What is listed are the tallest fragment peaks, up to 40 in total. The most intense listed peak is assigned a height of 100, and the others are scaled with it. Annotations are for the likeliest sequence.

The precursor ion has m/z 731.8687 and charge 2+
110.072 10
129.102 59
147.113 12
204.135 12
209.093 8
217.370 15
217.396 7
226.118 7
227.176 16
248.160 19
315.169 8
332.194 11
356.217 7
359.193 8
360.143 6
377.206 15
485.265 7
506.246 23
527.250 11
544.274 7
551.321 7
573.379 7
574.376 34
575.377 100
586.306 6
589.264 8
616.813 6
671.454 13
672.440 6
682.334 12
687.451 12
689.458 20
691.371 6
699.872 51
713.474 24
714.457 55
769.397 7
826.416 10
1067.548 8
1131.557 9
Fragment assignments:
147.113,y1 +K
204.135,y2 +G
332.194,y3 +Q
544.274,y5 +PD
682.334,y12^2+
1131.557,b10
129.102,y1-H2O
315.169,y3-NH3
527.250,y5-NH3
1067.548,b10-CH4SO
699.872,precursor-CH4SO^2+
ID: VSSM[Oxidation]LQRTPDQGK, 90%
Molecular formula: C59H103N19O22S
Explained intensity: 30%
Backbone bonds with an ion: 5 of 12
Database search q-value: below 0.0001
Measured neutral mass: 1461.723 Da
Residues whose order the peaks leave open: S2-T8, P9-D10

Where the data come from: In terms of species, the sample is from Mus musculus. Experimental condition: strain: NRAS-mutated mouse melanoma cells; material: cultured melanoma cells; medium: HAM F-12 with 10% fetal bovine serum; extract: anti-ARAF immunoprecipitation, on-bead tryptic digest. Protease used: trypsin. The measurements used Q Exactive HF-X as the mass spectrometer and HCD for fragmentation.